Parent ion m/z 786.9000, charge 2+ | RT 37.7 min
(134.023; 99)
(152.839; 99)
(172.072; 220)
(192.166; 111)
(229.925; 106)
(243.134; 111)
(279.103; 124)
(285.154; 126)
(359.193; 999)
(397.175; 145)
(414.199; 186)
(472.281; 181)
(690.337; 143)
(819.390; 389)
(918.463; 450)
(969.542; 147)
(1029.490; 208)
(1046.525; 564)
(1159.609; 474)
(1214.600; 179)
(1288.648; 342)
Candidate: GNLELQVESMIPDK, secure
PTMs: none
Monoisotopic mass: 1571.7865 Da
Error: -0.7 ppm
Share of listed intensity explained: 87%
Cleavages seen: 9 of 13
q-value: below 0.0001
Protein match: Putative adenylyltransferase/sulfurtransferase MoeZ (moeZ, A0A0D8FYZ0)
Protein's organism: Ferrimicrobium acidiphilum
Neutral mass: 1571.785 Da
Order taken from the database: G1-N2, S9-M10, P12-K14
Assignments:
(134.023; 99) [n/a]
(152.839; 99) [n/a]
(172.072; 220) [b2]
(192.166; 111) [n/a]
(229.925; 106) [n/a]
(243.134; 111) [LE internal]
(279.103; 124) [n/a]
(285.154; 126) [b3]
(359.193; 999) [y3]
(397.175; 145) [b4-NH3]
(414.199; 186) [b4]
(472.281; 181) [y4]
(690.337; 143) [y6]
(819.390; 389) [y7]
(918.463; 450) [y8]
(969.542; 147) [n/a]
(1029.490; 208) [y9-NH3]
(1046.525; 564) [y9]
(1159.609; 474) [y10]
(1214.600; 179) [b11]
(1288.648; 342) [y11]

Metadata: organism=Ferrimicrobium acidiphilum DSM 19497. Conditions of this sample: strain: DSM 19497; material: cells. Digestion protease: trypsin. Recorded with HCD fragmentation (instrument: Orbitrap Fusion).